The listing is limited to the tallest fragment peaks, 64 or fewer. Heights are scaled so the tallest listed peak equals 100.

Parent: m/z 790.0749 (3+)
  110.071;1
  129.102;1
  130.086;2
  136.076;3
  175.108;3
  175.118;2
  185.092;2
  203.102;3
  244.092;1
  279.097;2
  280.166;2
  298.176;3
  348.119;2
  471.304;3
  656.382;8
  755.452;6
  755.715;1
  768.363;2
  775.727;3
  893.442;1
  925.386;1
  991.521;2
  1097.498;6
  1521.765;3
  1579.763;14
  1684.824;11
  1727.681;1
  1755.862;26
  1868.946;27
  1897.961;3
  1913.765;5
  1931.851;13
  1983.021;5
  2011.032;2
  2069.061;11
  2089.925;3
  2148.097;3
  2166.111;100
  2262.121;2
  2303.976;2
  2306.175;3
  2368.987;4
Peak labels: imm. Y (136.076), a2 (175.108), y1 (175.118), b2-H2O (185.092), b2 (203.102), int(PSI-H2O) (280.166), int(PSI) (298.176), y4 (471.304), y6 (656.382), y7 (755.452), y18++ (991.521), y14 (1521.765), y15 (1684.824), y16 (1755.862), y17 (1868.946), y19 (2069.061), y20-H2O (2148.097), y20 (2166.111)
Candidate: TTPSIIAYTQDGETLVGQPAKR plus a sodium ion in place of a proton (+21.982 Da), site not determined [good, 90%]
Precursor neutral mass: 2367.203 Da

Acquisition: Protease used: trypsin. Acquisition instrument: Orbitrap Fusion Lumos. The software merged each recognised isotope cluster into one peak at charge 1.